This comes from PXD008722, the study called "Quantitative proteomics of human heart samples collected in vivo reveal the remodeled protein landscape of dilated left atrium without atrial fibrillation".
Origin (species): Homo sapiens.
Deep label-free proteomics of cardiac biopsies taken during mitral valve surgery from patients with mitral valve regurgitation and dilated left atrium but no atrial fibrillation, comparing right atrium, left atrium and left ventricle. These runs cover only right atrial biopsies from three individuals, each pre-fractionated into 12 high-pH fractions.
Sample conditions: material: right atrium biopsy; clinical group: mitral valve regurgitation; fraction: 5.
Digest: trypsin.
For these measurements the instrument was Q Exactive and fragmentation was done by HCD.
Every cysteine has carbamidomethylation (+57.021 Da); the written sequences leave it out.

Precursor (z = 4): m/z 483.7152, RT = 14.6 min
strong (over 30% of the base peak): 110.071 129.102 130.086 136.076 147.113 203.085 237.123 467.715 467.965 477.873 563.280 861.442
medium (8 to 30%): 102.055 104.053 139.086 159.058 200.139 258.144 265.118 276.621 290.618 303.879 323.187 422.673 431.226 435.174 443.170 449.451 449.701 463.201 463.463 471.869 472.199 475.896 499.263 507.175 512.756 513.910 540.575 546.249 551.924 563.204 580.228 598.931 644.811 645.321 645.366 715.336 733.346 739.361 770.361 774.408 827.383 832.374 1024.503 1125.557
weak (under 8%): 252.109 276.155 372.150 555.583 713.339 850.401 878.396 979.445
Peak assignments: {"y1+": 147.113, "y2+": 276.155, "y5+": 645.366, "y5++": 323.187, "y6+": 774.408, "y7+": 861.442, "y7++": 431.226, "y8+": 1024.503, "y8++": 512.756, "y9+": 1125.557, "y9++": 563.280, "y10++": 644.811, "y11++": 713.339, "y11+++": 475.896, "y13++": 770.361, "y13+++": 513.910, "y14++": 827.383, "y14+++": 551.924, "y1-H2O+": 129.102, "y1-NH3+": 130.086, "y2-H2O+": 258.144, "b5-CH4SO+": 443.170, "b6-CH4SO+": 580.228, "p-CH4SO++++": 467.715, "internal-YT-CO": 237.123, "internal-GGH": 252.109, "internal-YT": 265.118, "internal-ENRV": 499.263, "imm E": 102.055, "imm M": 104.053, "imm H": 110.071, "imm Y": 136.076, "p-CH4SO++++ M+1": 467.965}
Proposed sequence: M(+15.99)MNGGHYTYSENRVEK
Assignment confidence: 65%
Other contenders: MM(+15.99)NGGHYTYSENRVEK 30%
Taxon: Homo sapiens